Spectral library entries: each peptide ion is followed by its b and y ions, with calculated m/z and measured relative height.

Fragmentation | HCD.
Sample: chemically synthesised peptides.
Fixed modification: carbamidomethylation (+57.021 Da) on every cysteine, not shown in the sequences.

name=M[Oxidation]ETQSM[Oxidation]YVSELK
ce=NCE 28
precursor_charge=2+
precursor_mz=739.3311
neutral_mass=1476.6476
m=147.113 i=231 = y1
m=260.197 i=402 = y2
m=277.085 i=999 = b2
m=378.133 i=325 = b3
m=389.239 i=117 = y3
m=476.271 i=793 = y4
m=486.739 i=9 = y8^2
m=506.192 i=94 = b4
m=550.768 i=24 = y9^2
m=575.340 i=257 = y5
m=593.224 i=50 = b5
m=601.292 i=90 = y10^2
m=665.813 i=14 = y11^2
m=738.403 i=291 = y6
m=740.259 i=41 = b6
m=885.439 i=157 = y7
m=903.322 i=43 = b7
m=972.471 i=575 = y8
m=1002.391 i=37 = b8
m=1089.423 i=8 = b9
m=1100.529 i=274 = y9
m=1201.577 i=463 = y10
m=1218.465 i=14 = b10
m=1330.620 i=53 = y11

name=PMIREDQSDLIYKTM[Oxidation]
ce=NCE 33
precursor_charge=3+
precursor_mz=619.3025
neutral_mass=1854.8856
m=166.053 i=425 = y1
m=229.101 i=180 = b2
m=249.646 i=11 = b4^2
m=267.101 i=593 = y2
m=279.633 i=14 = y4^2
m=314.168 i=16 = b5^2
m=371.681 i=216 = b6^2
m=392.717 i=15 = y6^2
m=395.196 i=423 = y3
m=435.711 i=207 = b7^2
m=479.227 i=89 = b8^2
m=498.286 i=38 = b4
m=536.740 i=999 = b9^2
m=558.259 i=968 = y4
m=593.282 i=79 = b10^2
m=627.328 i=42 = b5
m=649.824 i=12 = b11^2
m=671.343 i=399 = y5
m=742.355 i=191 = b6
m=757.861 i=18 = y12^2
m=784.427 i=110 = y6
m=814.403 i=88 = y13^2
m=845.927 i=15 = b14^2
m=870.414 i=108 = b7
m=879.924 i=98 = y14^2
m=899.454 i=57 = y7
m=957.446 i=71 = b8
m=986.486 i=23 = y8
m=1072.473 i=434 = b9
m=1185.557 i=155 = b10
m=1298.641 i=27 = b11

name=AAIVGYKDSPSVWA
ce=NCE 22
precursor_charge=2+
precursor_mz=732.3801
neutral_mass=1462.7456
m=143.081 i=28 = b2
m=256.166 i=236 = b3
m=276.134 i=834 = y2
m=355.234 i=130 = b4
m=375.203 i=29 = y3
m=412.255 i=42 = b5
m=462.235 i=34 = y4
m=545.282 i=44 = b11^2
m=559.287 i=99 = y5
m=575.319 i=38 = b6
m=594.817 i=78 = b12^2
m=604.801 i=50 = y11^2
m=661.343 i=67 = y12^2
m=687.856 i=387 = b13^2
m=889.441 i=49 = y8
m=905.473 i=111 = b9
m=1052.505 i=48 = y9
m=1089.557 i=71 = b11
m=1109.526 i=270 = y10
m=1188.626 i=999 = b12
m=1208.595 i=97 = y11

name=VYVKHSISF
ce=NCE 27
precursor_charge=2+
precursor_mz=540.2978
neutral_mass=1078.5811
m=166.086 i=337 = y1
m=253.118 i=999 = y2
m=263.139 i=563 = b2
m=357.700 i=74 = b6^2
m=362.207 i=67 = b3
m=366.202 i=18 = y3
m=409.232 i=249 = y7^2
m=414.242 i=167 = b7^2
m=457.758 i=568 = b8^2
m=490.302 i=16 = b4
m=490.764 i=569 = y8^2
m=590.293 i=195 = y5
m=627.361 i=45 = b5
m=714.393 i=208 = b6
m=718.388 i=384 = y6
m=817.457 i=919 = y7
m=827.477 i=489 = b7
m=914.509 i=108 = b8
m=980.520 i=270 = y8

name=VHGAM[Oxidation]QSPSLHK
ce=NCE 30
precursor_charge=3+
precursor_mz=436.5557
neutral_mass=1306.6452
m=147.113 i=355 = y1
m=237.135 i=274 = b2
m=256.618 i=102 = b5^2
m=284.172 i=178 = y2
m=291.174 i=169 = y5^2
m=320.647 i=107 = b6^2
m=364.163 i=112 = b7^2
m=365.193 i=104 = b4
m=484.288 i=122 = y4
m=512.229 i=258 = b5
m=581.341 i=999 = y5
m=604.796 i=94 = y11^2
m=640.287 i=200 = b6
m=668.373 i=155 = y6

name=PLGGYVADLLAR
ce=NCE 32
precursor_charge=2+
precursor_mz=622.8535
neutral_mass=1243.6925
m=175.119 i=40 = y1
m=211.144 i=202 = b2
m=246.156 i=23 = y2
m=268.166 i=81 = b3
m=325.187 i=63 = b4
m=359.240 i=21 = y3
m=472.324 i=130 = y4
m=488.250 i=79 = b5
m=574.327 i=10 = y11^2
m=587.351 i=78 = y5
m=658.388 i=257 = y6
m=757.457 i=247 = y7
m=773.383 i=14 = b8
m=886.467 i=7 = b9
m=920.520 i=86 = y8
m=977.541 i=130 = y9
m=999.551 i=3 = b10
m=1034.563 i=999 = y10
m=1147.647 i=233 = y11

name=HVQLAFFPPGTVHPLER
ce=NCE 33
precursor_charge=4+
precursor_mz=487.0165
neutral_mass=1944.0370
m=175.119 i=134 = y1
m=237.135 i=123 = b2
m=257.653 i=103 = y4^2
m=275.161 i=39 = b5^2
m=304.162 i=22 = y2
m=326.182 i=65 = y5^2
m=335.854 i=57 = y9^3
m=365.193 i=145 = b3
m=368.205 i=233 = y10^3
m=417.246 i=73 = y3
m=426.240 i=26 = y7^2
m=454.751 i=117 = y8^2
m=478.277 i=214 = b4
m=503.277 i=769 = y9^2
m=514.298 i=429 = y4
m=549.314 i=472 = b5
m=551.804 i=999 = y10^2
m=598.317 i=13 = b11^2
m=625.338 i=24 = y11^2
m=651.357 i=240 = y5
m=696.383 i=431 = b6
m=734.391 i=13 = y13^2
m=750.426 i=65 = y6
m=843.451 i=89 = b7
m=851.473 i=40 = y7
m=908.495 i=113 = y8
m=1005.548 i=207 = y9

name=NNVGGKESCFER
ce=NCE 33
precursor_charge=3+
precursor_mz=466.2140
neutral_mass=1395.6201
m=175.119 i=163 = y1
m=226.119 i=21 = y3^2
m=229.093 i=386 = b2
m=304.162 i=94 = y2
m=306.134 i=14 = y4^2
m=328.162 i=90 = b3
m=349.650 i=8 = y5^2
m=385.183 i=5 = b4
m=451.230 i=228 = y3
m=478.219 i=196 = y7^2
m=506.729 i=232 = y8^2
m=535.240 i=999 = y9^2
m=584.774 i=257 = y10^2
m=611.261 i=143 = y4
m=641.796 i=33 = y11^2
m=698.293 i=497 = y5
m=827.335 i=533 = y6
m=955.430 i=19 = y7
m=1012.452 i=25 = y8
m=1069.473 i=55 = y9

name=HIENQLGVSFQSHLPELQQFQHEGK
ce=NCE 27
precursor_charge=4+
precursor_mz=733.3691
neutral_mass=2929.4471
m=147.113 i=91 = y1
m=204.134 i=91 = y2
m=251.150 i=276 = b2
m=311.651 i=84 = b5^2
m=368.193 i=65 = b6^2
m=396.704 i=263 = b7^2
m=470.236 i=120 = y4
m=494.236 i=65 = b4
m=557.786 i=67 = y9^2
m=598.294 i=87 = y5
m=622.294 i=727 = b5
m=670.833 i=266 = y11^2
m=680.669 i=342 = y17^3
m=713.692 i=72 = y18^3
m=729.371 i=401 = b19^3
m=732.699 i=798 = y19^3
m=735.378 i=236 = b6
m=739.363 i=215 = b13^2
m=745.363 i=256 = y6
m=792.400 i=528 = b7
m=795.905 i=456 = y13^2
m=839.421 i=454 = y14^2
m=873.421 i=311 = y7
m=891.468 i=288 = b8
m=894.109 i=205 = y23^3
m=903.450 i=231 = y15^2
m=908.952 i=476 = b16^2
m=909.781 i=248 = b23^3
m=965.495 i=350 = b17^2
m=976.984 i=403 = y16^2
m=1020.500 i=999 = y17^2
m=1029.524 i=230 = b18^2
m=1070.035 i=95 = y18^2
m=1098.545 i=916 = y19^2
m=1340.659 i=201 = y11

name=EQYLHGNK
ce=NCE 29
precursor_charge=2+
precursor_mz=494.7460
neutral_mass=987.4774
m=147.113 i=999 = y1
m=258.108 i=393 = b2
m=261.156 i=73 = y2
m=430.225 i=116 = y7^2
m=455.236 i=730 = y4
m=568.320 i=349 = y5
m=731.383 i=918 = y6

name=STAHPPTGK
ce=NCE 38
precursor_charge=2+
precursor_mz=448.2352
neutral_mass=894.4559
m=147.113 i=262 = y1
m=189.087 i=70 = b2
m=204.134 i=192 = y2
m=305.182 i=87 = y3
m=318.677 i=44 = y6^2
m=397.183 i=106 = b4
m=402.235 i=284 = y4
m=499.287 i=999 = y5

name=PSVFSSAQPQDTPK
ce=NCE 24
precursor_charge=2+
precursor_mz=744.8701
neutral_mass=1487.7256
m=147.113 i=23 = y1
m=185.092 i=329 = b2
m=244.166 i=275 = y2
m=284.160 i=560 = b3
m=345.213 i=194 = y3
m=431.229 i=312 = b4
m=460.240 i=63 = y4
m=486.243 i=16 = y9^2
m=518.261 i=146 = b5
m=529.759 i=13 = y10^2
m=588.299 i=29 = y5
m=603.293 i=53 = y11^2
m=605.293 i=71 = b6
m=652.828 i=78 = y12^2
m=676.330 i=108 = b7
m=685.352 i=999 = y6
m=696.344 i=30 = y13^2
m=804.389 i=331 = b8
m=813.410 i=232 = y7
m=884.447 i=278 = y8
m=971.479 i=420 = y9
m=1029.500 i=25 = b10
m=1058.511 i=731 = y10
m=1144.527 i=79 = b11
m=1205.580 i=577 = y11
m=1245.575 i=84 = b12
m=1304.648 i=148 = y12
m=1391.680 i=102 = y13

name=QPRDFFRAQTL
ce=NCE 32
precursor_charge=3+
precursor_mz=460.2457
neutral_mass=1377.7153
m=132.102 i=999 = y1
m=233.150 i=413 = y2
m=474.246 i=181 = b7^2
m=497.247 i=73 = b4
m=509.764 i=778 = b8^2
m=573.794 i=959 = b9^2
m=577.309 i=60 = y9^2
m=588.346 i=175 = y5
m=624.318 i=467 = b10^2
m=625.836 i=554 = y10^2
m=644.315 i=41 = b5
m=735.415 i=110 = y6
m=791.383 i=52 = b6
m=882.483 i=206 = y7

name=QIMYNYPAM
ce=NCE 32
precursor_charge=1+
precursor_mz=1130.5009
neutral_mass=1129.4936
m=221.095 i=65 = y2
m=242.150 i=538 = b2
m=318.148 i=999 = y3
m=373.190 i=505 = b3
m=481.212 i=315 = y4
m=536.254 i=153 = b4
m=650.297 i=108 = b5
m=813.360 i=50 = b6